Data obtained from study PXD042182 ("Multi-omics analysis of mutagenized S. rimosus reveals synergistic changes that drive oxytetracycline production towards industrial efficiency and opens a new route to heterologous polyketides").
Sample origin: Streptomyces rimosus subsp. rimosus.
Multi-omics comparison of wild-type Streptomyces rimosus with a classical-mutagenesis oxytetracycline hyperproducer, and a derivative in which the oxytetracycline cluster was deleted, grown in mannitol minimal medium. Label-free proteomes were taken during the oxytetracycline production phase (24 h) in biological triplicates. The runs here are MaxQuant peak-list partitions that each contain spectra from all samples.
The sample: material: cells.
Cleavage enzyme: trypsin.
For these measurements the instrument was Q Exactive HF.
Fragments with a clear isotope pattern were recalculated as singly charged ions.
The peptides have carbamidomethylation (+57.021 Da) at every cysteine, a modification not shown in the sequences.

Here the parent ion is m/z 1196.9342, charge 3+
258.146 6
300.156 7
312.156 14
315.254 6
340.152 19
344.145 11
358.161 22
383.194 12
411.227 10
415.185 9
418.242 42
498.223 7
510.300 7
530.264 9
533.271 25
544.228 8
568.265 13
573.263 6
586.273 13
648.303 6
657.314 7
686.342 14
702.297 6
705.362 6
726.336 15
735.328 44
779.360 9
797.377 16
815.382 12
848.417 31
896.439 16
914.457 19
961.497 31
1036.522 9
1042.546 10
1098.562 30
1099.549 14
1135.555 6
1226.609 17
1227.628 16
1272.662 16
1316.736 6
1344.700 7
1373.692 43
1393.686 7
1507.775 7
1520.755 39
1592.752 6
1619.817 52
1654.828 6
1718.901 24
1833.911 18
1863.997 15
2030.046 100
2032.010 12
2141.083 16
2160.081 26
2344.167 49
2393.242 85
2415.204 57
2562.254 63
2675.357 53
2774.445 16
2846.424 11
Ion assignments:
418.242: y4
533.271: y5 +D
648.303: y6 +D
735.328: y7 +S
848.417: y8 +I
961.497: y9 +L
1098.562: y10 +H
1226.609: y11 +Q
1373.692: y12 +F
1520.755: y13 +F
1619.817: y14 +V
1718.901: y15 +V
1833.911: y16 +D
2030.046: y18 +PV
2344.167: y21 +GQE
2415.204: y22 +A
2562.254: y23 +F
2675.357: y24 +L
2774.445: y25 +V
358.161: b3 +EID
586.273: b5 +LD
657.314: b6 +A
815.382: b8 +SA
914.457: b9 +V
2141.083: y19-H2O
1135.555: y20-NH3++
340.152: b3-H2O
568.265: b5-H2O
726.336: b7-H2O
797.377: b8-H2O
896.439: b9-H2O
1227.628: b12-H2O
258.146: internal-SAV
300.156: internal-LDA
312.156: internal-PVD
344.145: internal-DLD
411.227: internal-PVDV
415.185: internal-DLDA
Peptide call: EIDLDASAVLFAGQEPVDVVFFQHLISDDGSVR
Certainty: confident, 99%
Also possible: none
Calculated mass: 3587.7784 Da
Intensity explained: 75%
Bonds covered: 22 of 32
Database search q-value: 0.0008
Observed mass: 3587.781 Da
Residues the ladder does not order: E1-D3, L4-D5, S7-A8, G13-E15, P16-V17, G30-R33